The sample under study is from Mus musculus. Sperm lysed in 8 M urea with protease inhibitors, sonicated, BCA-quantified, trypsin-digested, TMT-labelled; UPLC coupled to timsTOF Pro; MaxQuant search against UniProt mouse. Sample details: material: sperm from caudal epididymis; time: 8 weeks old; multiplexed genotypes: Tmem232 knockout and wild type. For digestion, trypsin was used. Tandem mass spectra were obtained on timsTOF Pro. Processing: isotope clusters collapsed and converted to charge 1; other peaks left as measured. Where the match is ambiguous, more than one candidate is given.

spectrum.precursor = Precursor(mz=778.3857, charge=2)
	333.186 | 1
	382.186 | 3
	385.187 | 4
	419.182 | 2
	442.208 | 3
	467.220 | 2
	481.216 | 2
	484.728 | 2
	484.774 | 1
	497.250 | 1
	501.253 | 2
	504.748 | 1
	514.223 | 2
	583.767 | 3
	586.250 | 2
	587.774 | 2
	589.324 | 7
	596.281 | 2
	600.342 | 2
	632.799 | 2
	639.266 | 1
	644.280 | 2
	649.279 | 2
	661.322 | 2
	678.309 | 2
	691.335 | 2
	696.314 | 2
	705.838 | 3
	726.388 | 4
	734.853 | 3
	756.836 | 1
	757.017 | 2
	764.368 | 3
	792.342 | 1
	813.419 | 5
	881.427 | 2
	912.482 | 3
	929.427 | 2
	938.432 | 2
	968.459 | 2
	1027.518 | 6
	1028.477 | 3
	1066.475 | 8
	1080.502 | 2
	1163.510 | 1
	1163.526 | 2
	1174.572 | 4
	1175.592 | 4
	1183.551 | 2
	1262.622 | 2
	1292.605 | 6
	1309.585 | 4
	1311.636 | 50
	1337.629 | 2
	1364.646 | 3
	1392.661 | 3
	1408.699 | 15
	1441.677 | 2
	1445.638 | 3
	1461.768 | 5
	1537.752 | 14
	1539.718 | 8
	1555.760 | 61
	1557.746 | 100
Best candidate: FPHFDVSHGSAQVK, 99%
Monoisotopic mass: 1554.7579 Da
Matched intensity: 42%
Termini: one end was not made by the enzyme
Residues whose order the peaks leave open: G9-K14
Peaks accounted for: 382.186 -> b3+, 589.324 -> y6+, 596.281 -> int PHFDV, 644.280 -> b5+, 726.388 -> y7+, 813.419 -> y8+, 912.482 -> y9+, 1027.518 -> y10+, 1174.572 -> y11+, 1292.605 -> b12-H2O+, 1311.636 -> y12+, 1408.699 -> y13+, 1555.760 -> p+